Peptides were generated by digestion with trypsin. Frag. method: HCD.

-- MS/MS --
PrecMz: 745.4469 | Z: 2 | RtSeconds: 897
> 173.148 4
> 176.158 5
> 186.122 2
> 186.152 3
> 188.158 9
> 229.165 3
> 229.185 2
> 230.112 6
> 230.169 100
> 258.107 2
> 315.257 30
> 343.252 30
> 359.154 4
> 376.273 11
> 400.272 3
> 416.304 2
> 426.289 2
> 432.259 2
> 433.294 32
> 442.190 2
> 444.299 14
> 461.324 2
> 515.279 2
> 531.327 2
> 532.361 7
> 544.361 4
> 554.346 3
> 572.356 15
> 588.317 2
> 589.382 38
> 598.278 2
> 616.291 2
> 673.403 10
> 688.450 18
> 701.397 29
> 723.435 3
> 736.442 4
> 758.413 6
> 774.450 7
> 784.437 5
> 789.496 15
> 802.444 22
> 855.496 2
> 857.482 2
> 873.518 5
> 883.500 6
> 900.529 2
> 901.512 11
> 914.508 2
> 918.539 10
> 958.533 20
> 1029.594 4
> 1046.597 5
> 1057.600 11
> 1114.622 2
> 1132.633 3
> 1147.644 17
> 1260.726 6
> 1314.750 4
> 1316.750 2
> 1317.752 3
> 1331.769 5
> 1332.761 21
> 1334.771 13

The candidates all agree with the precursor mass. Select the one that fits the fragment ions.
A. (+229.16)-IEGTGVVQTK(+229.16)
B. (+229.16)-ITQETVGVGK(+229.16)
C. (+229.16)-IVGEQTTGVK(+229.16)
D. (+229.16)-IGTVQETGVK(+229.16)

The answer is B, (+229.16)-ITQETVGVGK(+229.16).

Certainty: confident, 99%
Assigned peaks:
376.273  y(1)
433.294  y(2)
532.361  y(3)
589.382  y(4)
688.450  y(5)
789.496  y(6)
918.539  y(7)
1046.597  y(8)
1147.644  y(9)
343.252  b(1)
444.299  b(2)
572.356  b(3)
701.397  b(4)
802.444  b(5)
901.512  b(6)
958.533  b(7)
1057.600  b(8)
1114.622  b(9)
900.529  y(7)-H2O
426.289  b(2)-H2O
554.346  b(3)-H2O
784.437  b(5)-H2O
883.500  b(6)-H2O
315.257  a(1)
416.304  a(2)
544.361  a(3)
673.403  a(4)
774.450  a(5)
873.518  a(6)
736.442  p-H2O++
230.112  int TQ
258.107  int QE
359.154  int TQE
230.169  whole tag